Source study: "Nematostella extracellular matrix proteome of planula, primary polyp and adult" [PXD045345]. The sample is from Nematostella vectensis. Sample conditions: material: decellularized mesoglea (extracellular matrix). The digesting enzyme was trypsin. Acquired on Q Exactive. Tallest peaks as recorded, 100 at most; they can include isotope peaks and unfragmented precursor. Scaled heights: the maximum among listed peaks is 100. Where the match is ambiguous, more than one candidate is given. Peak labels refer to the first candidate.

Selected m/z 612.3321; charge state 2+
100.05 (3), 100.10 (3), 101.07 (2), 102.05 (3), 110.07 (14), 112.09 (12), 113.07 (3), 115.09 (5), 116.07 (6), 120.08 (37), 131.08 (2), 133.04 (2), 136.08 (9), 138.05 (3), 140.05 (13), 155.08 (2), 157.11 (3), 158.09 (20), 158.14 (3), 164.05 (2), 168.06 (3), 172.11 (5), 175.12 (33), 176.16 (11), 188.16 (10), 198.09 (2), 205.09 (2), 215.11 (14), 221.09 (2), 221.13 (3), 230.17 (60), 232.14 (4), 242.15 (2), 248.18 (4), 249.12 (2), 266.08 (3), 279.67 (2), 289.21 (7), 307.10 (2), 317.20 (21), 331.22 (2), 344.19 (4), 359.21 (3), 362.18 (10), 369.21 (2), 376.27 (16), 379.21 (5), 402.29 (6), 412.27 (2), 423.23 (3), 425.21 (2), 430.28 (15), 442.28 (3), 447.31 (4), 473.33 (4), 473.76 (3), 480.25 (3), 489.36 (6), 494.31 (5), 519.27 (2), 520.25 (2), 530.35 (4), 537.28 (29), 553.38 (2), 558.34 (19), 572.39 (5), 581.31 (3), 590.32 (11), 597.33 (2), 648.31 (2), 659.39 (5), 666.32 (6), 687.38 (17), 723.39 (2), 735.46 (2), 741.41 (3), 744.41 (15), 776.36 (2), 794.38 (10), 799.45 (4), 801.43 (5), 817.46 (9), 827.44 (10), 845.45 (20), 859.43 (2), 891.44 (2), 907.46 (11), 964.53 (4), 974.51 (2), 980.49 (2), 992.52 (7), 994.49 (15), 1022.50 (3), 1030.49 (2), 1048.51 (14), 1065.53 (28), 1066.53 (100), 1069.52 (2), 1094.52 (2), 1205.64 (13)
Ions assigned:
175.12 → y1 +R
232.14 → y2 +G
379.21 → y3 +F
480.25 → y4 +T
537.28 → y5 +G
666.32 → y6 +E
794.38 → y7 +Q
907.46 → y8 +L
317.20 → b1 +(tmt)-S
430.28 → b2 +L
558.34 → b3 +Q
687.38 → b4 +E
744.41 → b5 +G
845.45 → b6 +T
992.52 → b7 +F
157.11 → y1-H2O
158.09 → y1-NH3
215.11 → y2-NH3
362.18 → y3-NH3
519.27 → y5-H2O
520.25 → y5-NH3
648.31 → y6-H2O
776.36 → y7-H2O
412.27 → b2-H2O
827.44 → b6-H2O
974.51 → b7-H2O
289.21 → a1
402.29 → a2
530.35 → a3
659.39 → a4
817.46 → a6
964.53 → a7
205.09 → internal-FG
221.13 → internal-TF-CO
242.15 → internal-LQ
249.12 → internal-TF
101.07 → Imm-Q
102.05 → Imm-E
112.09 → Imm-R-NH3
120.08 → Imm-F
230.17 → intact tag
Suggested sequence: (tmt)-SLQEGTFGR
Match probability: 99%
Elemental formula: C50[13C]4H87N14[15N]O17
Precursor error: -1.0 ppm
Intensity explained: 53%
Bond coverage: 8 of 8
Protein match: Ubiquinone biosynthesis protein COQ4 homolog, mitochondrial (v1g191789, A7SNR3)
Position in protein: 59-67
Organism: Nematostella vectensis
Stretches of unproven order: none